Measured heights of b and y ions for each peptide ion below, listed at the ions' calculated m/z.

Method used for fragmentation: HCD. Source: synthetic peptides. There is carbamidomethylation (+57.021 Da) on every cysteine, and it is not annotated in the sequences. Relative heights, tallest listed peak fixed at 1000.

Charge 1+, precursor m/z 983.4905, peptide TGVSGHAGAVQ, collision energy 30
374.20=20 [y4]
445.24=30 [y5]
539.26=590 [b6]
582.30=520 [y6]
610.29=770 [b7]
639.32=200 [y7]
667.32=320 [b8]
726.35=150 [y8]
738.35=1000 [b9]
825.42=30 [y9]
837.42=870 [b10]
882.44=30 [y10]

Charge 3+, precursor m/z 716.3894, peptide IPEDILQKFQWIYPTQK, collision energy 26
147.11=250 [y1]
211.14=250 [b2]
455.21=375 [b4]
473.27=625 [y4]
568.30=375 [b5]
606.83=125 [b10^2]
636.34=875 [y5]
669.86=250 [y10^2]
681.38=250 [b6]
699.87=375 [b11^2]
733.89=250 [y11^2]
749.42=500 [y6]
756.42=250 [b12^2]
790.44=625 [y12^2]
809.44=250 [b7]
846.98=250 [y13^2]
904.49=750 [y14^2]
935.50=625 [y7]
969.01=875 [y15^2]
1017.54=1000 [y16^2]
1063.56=250 [y8]

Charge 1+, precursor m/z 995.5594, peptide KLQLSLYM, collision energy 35
150.06=30 [y1]
242.19=310 [b2]
313.12=410 [y2]
370.24=1000 [b3]
426.21=20 [y3]
483.33=920 [b4]
513.24=20 [y4]
570.36=810 [b5]
626.32=20 [y5]
683.45=780 [b6]
754.38=40 [y6]
846.51=420 [b7]
867.46=10 [y7]

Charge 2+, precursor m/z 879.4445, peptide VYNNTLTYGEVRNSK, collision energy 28
263.14=167 [b2]
348.19=83 [y3]
377.18=83 [b3]
491.22=167 [b4]
504.29=250 [y4]
592.27=250 [b5]
603.36=250 [y5]
691.36=167 [y12^2]
748.38=667 [y13^2]
789.42=750 [y7]
806.40=83 [b7]
829.91=333 [y14^2]
952.48=667 [y8]
1053.53=1000 [y9]
1166.62=667 [y10]
1267.66=167 [y11]
1381.71=250 [y12]
1495.75=167 [y13]

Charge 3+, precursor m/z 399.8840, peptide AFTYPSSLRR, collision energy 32
175.12=430 [y1]
219.11=140 [b2]
266.17=20 [y4^2]
309.69=30 [y5^2]
320.16=30 [b3]
358.21=1000 [y6^2]
439.75=370 [y7^2]
490.27=660 [y8^2]
531.34=10 [y4]
563.80=100 [y9^2]
618.37=60 [y5]
715.42=250 [y6]

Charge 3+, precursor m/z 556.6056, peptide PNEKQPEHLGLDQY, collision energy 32
182.08=1000 [y1]
212.10=300 [b2]
299.15=40 [b5^2]
310.14=40 [y2]
341.15=270 [b3]
412.20=10 [b7^2]
469.24=160 [b4]
480.73=220 [b8^2]
537.27=210 [b9^2]
565.78=460 [b10^2]
597.30=200 [b5]
622.33=250 [b11^2]
664.34=20 [y11^2]
679.84=710 [b12^2]
743.87=230 [b13^2]
823.39=30 [b7]
960.45=40 [b8]
1073.54=10 [b9]
1130.56=10 [b10]

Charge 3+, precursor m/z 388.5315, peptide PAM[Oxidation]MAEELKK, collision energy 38
147.11=140 [y1]
169.10=210 [b2]
194.65=20 [y3^2]
275.21=220 [y2]
316.13=1000 [b3]
388.29=100 [y3]
447.17=110 [b4]
517.33=60 [y4]
518.21=30 [b5]
646.38=50 [y5]
717.41=60 [y6]
848.45=20 [y7]

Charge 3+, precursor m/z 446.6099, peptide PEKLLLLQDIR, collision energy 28
175.12=90 [y1]
227.10=80 [b2]
266.15=50 [y4^2]
288.20=1000 [y2]
291.19=70 [b5^2]
322.69=110 [y5^2]
347.73=200 [b6^2]
355.20=100 [b3]
379.23=20 [y6^2]
403.23=350 [y3]
404.27=50 [b7^2]
468.28=160 [b4]
525.81=120 [b9^2]
531.29=990 [y4]
556.36=40 [y9^2]
581.37=230 [b5]
620.88=60 [y10^2]
644.37=600 [y5]
694.45=350 [b6]
757.46=120 [y6]
807.53=50 [b7]
870.54=30 [y7]
983.62=20 [y8]

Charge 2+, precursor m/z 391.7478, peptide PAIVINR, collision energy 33
169.10=720 [b2]
175.12=370 [y1]
282.18=110 [b3]
289.16=60 [y2]
402.25=260 [y3]
501.31=660 [y4]
614.40=800 [y5]
685.44=1000 [y6]

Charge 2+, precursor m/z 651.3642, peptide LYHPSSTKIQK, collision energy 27
147.11=40 [y1]
275.17=50 [y2]
277.15=20 [b2]
388.26=30 [y3]
414.21=810 [b3]
444.76=60 [y8^2]
513.29=730 [y9^2]
514.28=10 [b9^2]
578.31=30 [b10^2]
594.82=50 [y10^2]
598.30=10 [b5]
617.40=10 [y5]
704.43=20 [y6]
791.46=60 [y7]
888.51=1000 [y8]
914.47=30 [b8]
1025.57=50 [y9]
1027.56=30 [b9]
1155.62=20 [b10]

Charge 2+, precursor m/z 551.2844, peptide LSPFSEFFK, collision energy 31
147.11=50 [y1]
201.12=130 [b2]
294.18=40 [y2]
441.25=60 [y3]
451.23=1000 [y7^2]
494.74=40 [y8^2]
570.29=30 [y4]
657.32=320 [y5]
804.39=330 [y6]
901.45=360 [y7]
988.48=50 [y8]